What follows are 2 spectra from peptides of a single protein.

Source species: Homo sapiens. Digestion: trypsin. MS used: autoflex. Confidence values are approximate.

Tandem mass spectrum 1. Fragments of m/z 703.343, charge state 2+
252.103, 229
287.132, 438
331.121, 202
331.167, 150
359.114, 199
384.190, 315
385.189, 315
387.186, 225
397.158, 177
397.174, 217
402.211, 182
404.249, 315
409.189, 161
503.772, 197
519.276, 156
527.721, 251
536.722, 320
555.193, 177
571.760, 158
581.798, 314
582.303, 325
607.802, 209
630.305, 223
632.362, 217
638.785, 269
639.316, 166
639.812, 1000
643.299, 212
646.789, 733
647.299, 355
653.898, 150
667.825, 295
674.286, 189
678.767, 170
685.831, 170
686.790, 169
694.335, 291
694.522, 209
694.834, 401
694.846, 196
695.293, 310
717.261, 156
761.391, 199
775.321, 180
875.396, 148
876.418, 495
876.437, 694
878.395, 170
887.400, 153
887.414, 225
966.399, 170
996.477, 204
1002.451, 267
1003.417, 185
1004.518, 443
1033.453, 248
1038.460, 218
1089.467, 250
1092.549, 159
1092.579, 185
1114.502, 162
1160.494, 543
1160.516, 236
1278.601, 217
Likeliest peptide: AGN(deam)ASKDEIDSAVK, probable, 90%
Matched peaks: {"IDSA internal": 387.186, "y(4)+": 404.249, "y(5)+": 519.276, "b(11)-NH3++": 536.722, "b(12)-H2O++": 571.760, "y(11)++": 581.798, "y(11)++ M+1": 582.303, "y(12)-H2O++": 630.305, "y(6)+": 632.362, "y(12)++": 639.316, "y(13)++": 667.825, "prec-H2O++": 694.335, "prec-NH3++": 694.834, "y(7)+": 761.391, "y(8)+": 876.437, "b(9)+": 887.414, "b(10)+": 1002.451, "y(9)+": 1004.518, "b(11)+": 1089.467, "b(12)+": 1160.516}

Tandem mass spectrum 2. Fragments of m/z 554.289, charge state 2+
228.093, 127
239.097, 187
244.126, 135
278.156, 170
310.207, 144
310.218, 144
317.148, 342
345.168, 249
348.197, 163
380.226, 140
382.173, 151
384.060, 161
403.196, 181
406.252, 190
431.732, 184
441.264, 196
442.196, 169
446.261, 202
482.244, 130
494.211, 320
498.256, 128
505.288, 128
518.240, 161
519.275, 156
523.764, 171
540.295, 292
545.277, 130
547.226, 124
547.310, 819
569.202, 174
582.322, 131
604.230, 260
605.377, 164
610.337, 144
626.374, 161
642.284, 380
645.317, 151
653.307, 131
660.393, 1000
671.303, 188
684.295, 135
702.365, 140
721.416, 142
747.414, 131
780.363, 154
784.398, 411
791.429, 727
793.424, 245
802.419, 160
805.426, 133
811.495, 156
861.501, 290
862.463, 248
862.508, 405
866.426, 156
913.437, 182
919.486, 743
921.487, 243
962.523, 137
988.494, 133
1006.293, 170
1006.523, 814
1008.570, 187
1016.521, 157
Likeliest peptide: TSGAMLTGELK, secure, 99%
Matched peaks: {"b(4)+": 317.148, "y(8)++": 431.732, "y(4)+": 446.261, "prec-H2O++": 545.277, "y(5)+": 547.310, "y(6)+": 660.393, "y(7)+": 791.429, "y(8)+": 862.463, "y(9)+": 919.486, "y(10)-H2O+": 988.494, "y(10)+": 1006.523}

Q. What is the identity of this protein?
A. Tryptophan--tRNA ligase, cytoplasmic (WARS1, P23381).

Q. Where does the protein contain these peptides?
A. AGNASKDEIDSAVK (28-41), TSGAMLTGELK (421-431).

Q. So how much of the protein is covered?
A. Residue count: 25 covered of 471 total (5%).